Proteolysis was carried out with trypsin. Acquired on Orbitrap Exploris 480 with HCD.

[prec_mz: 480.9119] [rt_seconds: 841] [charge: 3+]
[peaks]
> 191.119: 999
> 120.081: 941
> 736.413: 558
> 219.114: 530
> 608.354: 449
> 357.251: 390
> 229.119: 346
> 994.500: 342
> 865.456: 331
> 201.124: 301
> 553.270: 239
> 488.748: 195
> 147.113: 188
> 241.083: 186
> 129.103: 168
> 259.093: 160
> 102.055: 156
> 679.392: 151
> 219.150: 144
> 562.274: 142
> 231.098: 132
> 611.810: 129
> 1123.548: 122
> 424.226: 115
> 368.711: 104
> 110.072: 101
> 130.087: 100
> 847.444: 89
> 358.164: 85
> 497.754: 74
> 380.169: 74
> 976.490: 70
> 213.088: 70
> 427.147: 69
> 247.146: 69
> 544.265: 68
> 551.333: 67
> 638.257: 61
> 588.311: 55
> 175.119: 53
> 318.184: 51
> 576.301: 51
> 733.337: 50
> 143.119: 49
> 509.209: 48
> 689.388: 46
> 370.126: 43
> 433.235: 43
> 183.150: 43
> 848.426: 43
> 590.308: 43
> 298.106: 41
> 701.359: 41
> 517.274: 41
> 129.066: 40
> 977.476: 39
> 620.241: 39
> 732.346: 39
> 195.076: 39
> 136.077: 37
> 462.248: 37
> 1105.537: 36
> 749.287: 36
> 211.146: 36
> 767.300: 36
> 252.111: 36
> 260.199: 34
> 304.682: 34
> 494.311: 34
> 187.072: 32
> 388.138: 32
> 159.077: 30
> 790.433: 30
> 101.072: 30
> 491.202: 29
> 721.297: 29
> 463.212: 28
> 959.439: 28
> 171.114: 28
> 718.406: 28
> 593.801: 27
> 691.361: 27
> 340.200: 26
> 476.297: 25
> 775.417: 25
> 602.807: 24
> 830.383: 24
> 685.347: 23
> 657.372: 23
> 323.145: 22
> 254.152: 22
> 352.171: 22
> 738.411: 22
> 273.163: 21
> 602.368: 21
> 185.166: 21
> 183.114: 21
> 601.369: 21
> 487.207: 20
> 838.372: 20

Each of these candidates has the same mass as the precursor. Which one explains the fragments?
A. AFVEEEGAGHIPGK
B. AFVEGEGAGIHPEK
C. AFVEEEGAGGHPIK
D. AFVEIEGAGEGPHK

C

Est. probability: 99%
Marked peaks: y1 at 147.11, y2 at 260.20, y3 at 357.25, y4 at 494.31, y5 at 551.33, y6 at 608.35, y6++ at 304.68, y7 at 679.39, y7++ at 340.20, y8 at 736.41, y8++ at 368.71, y9 at 865.46, y9++ at 433.24, y10 at 994.50, y10++ at 497.75, y11 at 1123.55, y11++ at 562.27, y12++ at 611.81, y13++ at 685.35, b2 at 219.11, b3 at 318.18, y1-H2O at 129.10, y1-NH3 at 130.09, y4-H2O at 476.30, y9-H2O at 847.44, y9-NH3 at 848.43, y9-H2O++ at 424.23, y10-H2O at 976.49, y10-NH3 at 977.48, y10-H2O++ at 488.75, y11-H2O at 1105.54, y11-H2O++ at 553.27, y12-H2O++ at 602.81, a2 at 191.12, GA-CO internal at 101.07, GA internal at 129.07, EG-CO internal at 159.08, PI-CO internal at 183.15, EG internal at 187.07, VE-CO internal at 201.12, PI internal at 211.15, FV-CO internal at 219.15, VE internal at 229.12, EE-CO internal at 231.10, EE-H2O internal at 241.08, FV internal at 247.15, GGH internal at 252.11, EE internal at 259.09, AGGH internal at 323.15, VEE internal at 358.16, EEE-H2O internal at 370.13, EEE internal at 388.14, VEEE internal at 487.21, imm E at 102.06, imm H at 110.07, imm F at 120.08